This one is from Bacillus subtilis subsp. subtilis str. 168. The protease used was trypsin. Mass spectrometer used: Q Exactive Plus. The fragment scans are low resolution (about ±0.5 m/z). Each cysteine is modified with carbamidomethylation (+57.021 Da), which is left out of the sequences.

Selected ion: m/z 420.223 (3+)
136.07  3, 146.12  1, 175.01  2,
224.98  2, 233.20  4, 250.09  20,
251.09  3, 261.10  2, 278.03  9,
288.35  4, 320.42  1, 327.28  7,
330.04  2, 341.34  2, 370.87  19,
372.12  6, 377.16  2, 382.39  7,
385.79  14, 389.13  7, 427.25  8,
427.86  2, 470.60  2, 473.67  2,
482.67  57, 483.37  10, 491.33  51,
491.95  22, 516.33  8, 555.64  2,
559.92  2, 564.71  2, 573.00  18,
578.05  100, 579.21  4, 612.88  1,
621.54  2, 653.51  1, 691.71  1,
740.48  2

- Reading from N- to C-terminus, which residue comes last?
  The residue is arginine (R).

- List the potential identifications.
  NYQISHDILR
Estimated confidence: secure, 99%

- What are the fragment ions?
  Y immonium 136.07; a_2 250.09; b_2-NH3 261.10; b_2 278.03; y_2 288.35; y_5²⁺ 327.28; y_6²⁺ 370.87; y_9³⁺ 382.39; b_3-NH3 389.13; y_7²⁺ 427.25; y_8-H2O²⁺ or y_8-NH3²⁺ 482.67; y_8²⁺ 491.33; y_4 516.33; y_9²⁺ 573.00; y_6 740.48

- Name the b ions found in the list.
  b2.